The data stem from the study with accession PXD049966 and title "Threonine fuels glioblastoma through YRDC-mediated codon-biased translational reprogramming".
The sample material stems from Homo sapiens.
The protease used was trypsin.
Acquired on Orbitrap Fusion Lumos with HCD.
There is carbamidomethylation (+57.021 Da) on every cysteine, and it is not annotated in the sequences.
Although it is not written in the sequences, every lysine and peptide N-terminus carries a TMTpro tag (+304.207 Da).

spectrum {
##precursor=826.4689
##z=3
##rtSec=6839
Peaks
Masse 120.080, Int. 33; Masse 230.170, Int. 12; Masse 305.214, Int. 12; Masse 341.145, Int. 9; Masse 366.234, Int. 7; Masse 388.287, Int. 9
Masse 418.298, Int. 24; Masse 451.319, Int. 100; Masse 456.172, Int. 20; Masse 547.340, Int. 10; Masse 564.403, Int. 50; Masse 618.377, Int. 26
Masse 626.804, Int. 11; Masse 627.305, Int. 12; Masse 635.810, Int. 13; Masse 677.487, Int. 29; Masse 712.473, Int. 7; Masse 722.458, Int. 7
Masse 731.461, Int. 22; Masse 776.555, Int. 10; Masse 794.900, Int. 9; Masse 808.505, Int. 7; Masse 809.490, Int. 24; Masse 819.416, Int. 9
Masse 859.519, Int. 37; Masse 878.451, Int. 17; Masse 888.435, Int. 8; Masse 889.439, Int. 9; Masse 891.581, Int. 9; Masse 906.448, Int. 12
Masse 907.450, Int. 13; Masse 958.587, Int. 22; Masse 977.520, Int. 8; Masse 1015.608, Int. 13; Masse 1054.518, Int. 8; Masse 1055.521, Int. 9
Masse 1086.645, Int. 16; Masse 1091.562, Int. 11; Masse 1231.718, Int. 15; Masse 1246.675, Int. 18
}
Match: IEALQVGACPDQDVLLK (confidence 99%)
PTMs: only the fixed ones | Elemental formula: C97[13C]14H187N23[15N]4O33S | Monoisotopic mass: 2476.3856 Da | Error: -0.3 ppm | Cleavages seen: 14 of 16 | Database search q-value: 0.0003 | From protein: Sacsin (SACS, Q9NZJ4) | Precursor neutral mass: 2476.385 Da | Order not fixed by the main ion series: P10-Q12
Matched peaks:
whole tag: 305.214
int. PDQ: 341.145
b1: 418.298
y1: 451.319
int. PDQD: 456.172
b2: 547.340
y2: 564.403
b3: 618.377
y3: 677.487
b4: 731.461
y4: 776.555
b5: 859.519
y5: 891.581
b6: 958.587
b7: 1015.608
b8: 1086.645
y8: 1231.718
b9: 1246.675